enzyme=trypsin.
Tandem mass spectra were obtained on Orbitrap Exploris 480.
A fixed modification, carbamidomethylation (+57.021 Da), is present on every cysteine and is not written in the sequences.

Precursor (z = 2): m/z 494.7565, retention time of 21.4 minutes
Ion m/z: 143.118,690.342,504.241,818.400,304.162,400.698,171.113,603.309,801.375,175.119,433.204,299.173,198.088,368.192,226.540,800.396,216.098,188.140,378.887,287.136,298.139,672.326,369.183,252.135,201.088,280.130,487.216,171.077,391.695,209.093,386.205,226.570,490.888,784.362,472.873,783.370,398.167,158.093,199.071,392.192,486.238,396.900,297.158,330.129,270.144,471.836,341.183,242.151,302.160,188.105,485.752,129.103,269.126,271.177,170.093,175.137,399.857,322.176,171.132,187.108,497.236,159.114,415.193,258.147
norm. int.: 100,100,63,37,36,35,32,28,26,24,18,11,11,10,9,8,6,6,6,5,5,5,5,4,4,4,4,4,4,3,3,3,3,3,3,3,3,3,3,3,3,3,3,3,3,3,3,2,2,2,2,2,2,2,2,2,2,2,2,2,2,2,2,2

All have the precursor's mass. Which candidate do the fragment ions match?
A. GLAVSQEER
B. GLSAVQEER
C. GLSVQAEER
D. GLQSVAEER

Pick D, GLQSVAEER. The b and y ion matches total 6 for A, 6 for B, 7 for C and 11 for D.

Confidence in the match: 99%
Identified fragments:
mz,ion
175.12,y1
304.16,y2
433.20,y3
504.24,y4
603.31,y5
302.16,y5^2
690.34,y6
818.40,y7
171.11,b2
299.17,b3
386.21,b4
158.09,y1-NH3
287.14,y2-NH3
415.19,y3-H2O
487.22,y4-NH3
672.33,y6-H2O
800.40,y7-H2O
801.38,y7-NH3
400.70,y7-H2O^2
368.19,b4-H2O
143.12,a2
271.18,a3
485.75,prec-H2O^2
486.24,prec-NH3^2
159.11,internal SV-CO
187.11,internal SV
188.11,internal QS-CO
198.09,internal QS-H2O
201.09,internal AE
216.10,internal QS
242.15,internal LQ
258.15,internal SVA
330.13,internal AEE